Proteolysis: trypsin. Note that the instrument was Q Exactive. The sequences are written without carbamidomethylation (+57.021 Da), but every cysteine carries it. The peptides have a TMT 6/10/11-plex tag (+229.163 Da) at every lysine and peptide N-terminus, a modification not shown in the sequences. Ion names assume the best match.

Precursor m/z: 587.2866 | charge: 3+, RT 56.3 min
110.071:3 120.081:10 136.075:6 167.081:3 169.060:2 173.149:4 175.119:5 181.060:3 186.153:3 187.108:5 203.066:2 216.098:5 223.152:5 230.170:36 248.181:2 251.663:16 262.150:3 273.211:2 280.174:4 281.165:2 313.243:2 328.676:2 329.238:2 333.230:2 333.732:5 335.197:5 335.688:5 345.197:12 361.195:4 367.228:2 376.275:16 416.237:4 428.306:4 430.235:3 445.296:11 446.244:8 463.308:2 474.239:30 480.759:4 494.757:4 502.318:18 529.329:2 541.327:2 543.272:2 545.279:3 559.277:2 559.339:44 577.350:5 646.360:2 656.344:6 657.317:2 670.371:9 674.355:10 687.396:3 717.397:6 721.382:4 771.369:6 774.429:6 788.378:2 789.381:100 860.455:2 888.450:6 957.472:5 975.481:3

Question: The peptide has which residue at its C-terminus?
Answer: Lysine, symbol K.

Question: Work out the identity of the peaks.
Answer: 789.381 is b5 | 230.170 is cleaved tag | 474.239 is b2 | 502.318 is y3-H3PO4 | 376.275 is y1 | 251.663 is y3-H3PO4++ | 345.197 is b1 | 445.296 is y2-H3PO4 | 674.355 is b4 | 446.244 is a2 | 888.450 is b6 | 771.369 is b5-H2O | 656.344 is b4-H2O | 774.429 is y6-H3PO4 | 957.472 is b7-H2O | 223.152 is y2-H3PO4++ | 187.108 is internal VS | 216.098 is internal SQ | 280.174 is y4-H3PO4++ | 975.481 is b7 | 687.396 is y5-H3PO4 | 203.066 is internal SD | 646.360 is a4 | 860.455 is a6 | 657.317 is y4 | 543.272 is y2

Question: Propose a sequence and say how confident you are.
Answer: {"DELSDVSQGGS[+79.9663]K": 0.99}

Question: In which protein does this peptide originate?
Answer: C-Jun-amino-terminal kinase-interacting protein 4 (SPAG9, O60271), residues 262 to 273.

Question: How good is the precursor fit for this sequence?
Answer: The error is -3.6 ppm, given a calculated m/z of 587.2887.

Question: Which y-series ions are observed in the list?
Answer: y1, y2 and y4.